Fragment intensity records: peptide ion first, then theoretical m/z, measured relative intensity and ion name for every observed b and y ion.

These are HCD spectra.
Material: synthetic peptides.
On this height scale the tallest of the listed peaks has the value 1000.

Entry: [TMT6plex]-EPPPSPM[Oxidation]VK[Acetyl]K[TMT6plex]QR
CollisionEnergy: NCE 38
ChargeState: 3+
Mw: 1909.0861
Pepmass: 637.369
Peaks
175.119: I = 140 = y1 / 303.178: I = 30 = y2 / 330.721: I = 10 = y3++ / 359.213: I = 1000 = b1 / 415.774: I = 30 = y4++ / 456.266: I = 230 = b2
465.308: I = 50 = y5++ / 553.318: I = 20 = b3 / 587.352: I = 60 = y7++ / 630.868: I = 10 = y8++ / 650.371: I = 10 = b4 / 660.435: I = 30 = y3
679.395: I = 90 = y9++ / 727.921: I = 180 = y10++ / 737.403: I = 150 = b5 / 776.448: I = 280 = y11++ / 830.541: I = 20 = y4 / 868.495: I = 10 = b11++
929.609: I = 20 = y5 / 1173.698: I = 10 = y7 / 1357.782: I = 20 = y9

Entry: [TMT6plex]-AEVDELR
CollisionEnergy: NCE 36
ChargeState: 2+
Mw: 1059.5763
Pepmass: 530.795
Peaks
175.119: I = 532 = y1 / 288.203: I = 1000 = y2 / 301.207: I = 106 = b1 / 417.246: I = 542 = y3 / 430.250: I = 245 = b2 / 529.318: I = 149 = b3
532.273: I = 32 = y4 / 631.341: I = 117 = y5 / 644.345: I = 925 = b4 / 760.384: I = 74 = y6 / 773.388: I = 734 = b5 / 886.472: I = 117 = b6

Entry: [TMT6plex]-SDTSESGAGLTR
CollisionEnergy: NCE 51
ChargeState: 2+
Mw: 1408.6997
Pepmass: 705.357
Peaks
175.119: I = 1000 = y1 / 276.167: I = 110 = y2 / 317.202: I = 210 = b1 / 389.251: I = 30 = y3 / 432.229: I = 650 = b2 / 446.272: I = 60 = y4
517.309: I = 40 = y5 / 533.277: I = 380 = b3 / 574.331: I = 70 = y6 / 620.309: I = 380 = b4 / 661.363: I = 140 = y7 / 749.352: I = 310 = b5
790.405: I = 50 = y8 / 836.383: I = 150 = b6 / 877.437: I = 50 = y9 / 893.405: I = 270 = b7 / 964.442: I = 110 = b8 / 978.485: I = 100 = y10
1021.464: I = 60 = b9 / 1093.512: I = 10 = y11 / 1235.595: I = 20 = b11

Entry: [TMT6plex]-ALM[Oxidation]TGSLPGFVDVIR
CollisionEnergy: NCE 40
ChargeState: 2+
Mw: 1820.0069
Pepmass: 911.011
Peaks
175.119: I = 670 = y1 / 288.203: I = 120 = y2 / 301.207: I = 1000 = b1 / 387.271: I = 990 = y3 / 414.291: I = 500 = b2 / 502.298: I = 100 = y4
561.327: I = 60 = b3 / 601.367: I = 50 = y5 / 662.374: I = 20 = b4 / 719.396: I = 40 = b5 / 748.435: I = 40 = y6 / 805.457: I = 60 = y7
806.428: I = 130 = b6 / 919.512: I = 90 = b7 / 1015.594: I = 90 = y9 / 1073.586: I = 20 = b9 / 1102.625: I = 60 = y10 / 1159.647: I = 370 = y11
1260.695: I = 150 = y12

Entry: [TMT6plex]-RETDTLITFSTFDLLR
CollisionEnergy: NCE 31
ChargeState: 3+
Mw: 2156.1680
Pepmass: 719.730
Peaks
175.119: I = 200 = y1 / 366.198: I = 900 = b4++ / 401.287: I = 300 = y3 / 416.722: I = 200 = b5++ / 473.264: I = 700 = b6++ / 516.314: I = 200 = y4
529.806: I = 950 = b7++ / 580.330: I = 650 = b8++ / 653.864: I = 200 = b9++ / 663.382: I = 200 = y5 / 697.380: I = 250 = b10++ / 747.904: I = 50 = b11++
764.430: I = 350 = y6 / 832.436: I = 100 = b5 / 851.462: I = 850 = y7 / 878.951: I = 400 = b13++ / 935.493: I = 50 = b14++ / 945.520: I = 350 = b6
998.531: I = 600 = y8 / 1058.604: I = 250 = b7 / 1099.578: I = 1000 = y9 / 1159.652: I = 50 = b8 / 1212.662: I = 200 = y10 / 1426.794: I = 200 = y12

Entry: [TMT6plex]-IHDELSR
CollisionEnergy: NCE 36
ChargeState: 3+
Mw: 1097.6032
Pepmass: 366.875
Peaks
175.119: I = 310 = y1 / 240.660: I = 370 = b2++ / 262.151: I = 310 = y2 / 298.174: I = 300 = b3++ / 343.254: I = 1000 = b1 / 362.695: I = 80 = b4++
375.235: I = 330 = y3 / 378.685: I = 50 = y6++ / 480.313: I = 120 = b2 / 504.278: I = 300 = y4 / 595.340: I = 70 = b3 / 619.305: I = 240 = y5
724.383: I = 10 = b4 / 756.363: I = 20 = y6

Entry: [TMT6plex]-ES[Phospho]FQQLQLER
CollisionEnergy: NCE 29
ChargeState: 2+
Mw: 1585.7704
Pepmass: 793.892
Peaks
175.119: I = 1000 = y1 / 304.162: I = 120 = y2 / 359.213: I = 790 = b1 / 417.246: I = 170 = y3 / 526.211: I = 220 = b2 / 545.304: I = 250 = y4
658.388: I = 290 = y5 / 786.447: I = 330 = y6 / 801.338: I = 190 = b4 / 914.505: I = 200 = y7 / 929.397: I = 210 = b5 / 1042.481: I = 180 = b6
1061.574: I = 750 = y8 / 1170.539: I = 150 = b7 / 1228.572: I = 90 = y9 / 1412.666: I = 120 = b9

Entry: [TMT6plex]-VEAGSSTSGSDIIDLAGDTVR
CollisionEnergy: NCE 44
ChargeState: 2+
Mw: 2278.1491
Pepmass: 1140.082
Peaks
175.119: I = 1000 = y1 / 274.187: I = 210 = y2 / 329.239: I = 930 = b1 / 375.235: I = 970 = y3 / 458.281: I = 960 = b2 / 490.262: I = 60 = y4
529.318: I = 290 = b3 / 547.283: I = 90 = y5 / 586.340: I = 280 = b4 / 618.321: I = 110 = y6 / 673.372: I = 250 = b5 / 731.405: I = 940 = y7
760.404: I = 180 = b6 / 846.432: I = 70 = y8 / 861.452: I = 110 = b7 / 948.484: I = 70 = b8 / 959.516: I = 40 = y9 / 1005.505: I = 50 = b9
1072.600: I = 220 = y10 / 1092.537: I = 40 = b10 / 1187.627: I = 30 = y11 / 1207.564: I = 440 = b11 / 1320.648: I = 30 = b12 / 1331.680: I = 30 = y13
1548.759: I = 30 = b14

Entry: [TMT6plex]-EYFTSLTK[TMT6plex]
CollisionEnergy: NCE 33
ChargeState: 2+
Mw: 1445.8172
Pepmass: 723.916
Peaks
359.213: I = 1000 = b1 / 376.276: I = 640 = y1 / 477.323: I = 480 = y2 / 522.276: I = 660 = b2 / 590.407: I = 220 = y3 / 669.345: I = 510 = b3
677.440: I = 490 = y4 / 770.392: I = 380 = b4 / 778.487: I = 650 = y5 / 857.424: I = 440 = b5 / 925.556: I = 560 = y6 / 970.508: I = 320 = b6
1071.556: I = 310 = b7 / 1088.619: I = 720 = y7